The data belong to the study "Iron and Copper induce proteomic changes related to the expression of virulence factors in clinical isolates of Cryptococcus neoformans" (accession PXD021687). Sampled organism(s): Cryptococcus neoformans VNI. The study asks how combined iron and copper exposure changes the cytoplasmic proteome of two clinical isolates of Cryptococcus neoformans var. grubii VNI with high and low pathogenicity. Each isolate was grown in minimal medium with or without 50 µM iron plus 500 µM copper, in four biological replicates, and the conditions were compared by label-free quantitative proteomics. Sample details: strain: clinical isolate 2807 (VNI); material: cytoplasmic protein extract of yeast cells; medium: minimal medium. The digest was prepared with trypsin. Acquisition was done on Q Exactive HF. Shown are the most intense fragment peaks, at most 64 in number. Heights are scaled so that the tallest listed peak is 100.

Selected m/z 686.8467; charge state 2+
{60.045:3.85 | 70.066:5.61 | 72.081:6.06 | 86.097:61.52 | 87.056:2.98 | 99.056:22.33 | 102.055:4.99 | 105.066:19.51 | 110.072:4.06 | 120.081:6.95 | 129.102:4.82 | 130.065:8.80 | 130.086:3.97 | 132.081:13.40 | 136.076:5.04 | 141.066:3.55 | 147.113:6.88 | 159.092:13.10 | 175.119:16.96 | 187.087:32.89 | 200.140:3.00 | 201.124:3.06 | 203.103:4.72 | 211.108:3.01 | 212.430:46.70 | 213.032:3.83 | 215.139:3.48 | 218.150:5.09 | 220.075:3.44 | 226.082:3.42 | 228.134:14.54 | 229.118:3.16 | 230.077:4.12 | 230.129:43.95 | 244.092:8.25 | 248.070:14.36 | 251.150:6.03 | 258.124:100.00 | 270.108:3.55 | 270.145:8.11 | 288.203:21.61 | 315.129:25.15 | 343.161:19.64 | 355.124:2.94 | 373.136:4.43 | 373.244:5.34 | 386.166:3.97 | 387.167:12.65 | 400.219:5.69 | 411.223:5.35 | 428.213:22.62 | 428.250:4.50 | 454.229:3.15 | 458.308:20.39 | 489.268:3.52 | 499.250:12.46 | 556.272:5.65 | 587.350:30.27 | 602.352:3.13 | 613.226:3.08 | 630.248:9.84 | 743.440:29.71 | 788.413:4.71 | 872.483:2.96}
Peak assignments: y1 +R at 175.119 | y2 +L at 288.203 | y4 +GI at 458.308 | y5 +E at 587.350 | y7 +GV at 743.440 | y8 +E at 872.483 | b2 +AW at 258.124 | b3 +E at 387.167 | b5 +NE at 630.248 | b5-NH3 at 613.226 | a2 at 230.129 | internal VE-CO at 201.124 | internal VE-H2O at 211.108 | internal EN-H2O at 226.082 | internal VE at 229.118 | internal EN at 244.092 | internal GVEG at 343.161 | internal ENE-H2O at 355.124 | internal ENE at 373.136 | immonium V at 72.081 | immonium L/I at 86.097 | immonium N at 87.056 | immonium E at 102.055 | immonium W at 159.092
Possible identities:
1. AWENEGVEGILR, 0.99
Modified residues: none; Error: +0.4 ppm; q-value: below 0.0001; Source protein: Proteasome subunit alpha type (CNAG_04071, J9VJH4); Stretches of unproven order: A1-W2, G6-V7, G9-I10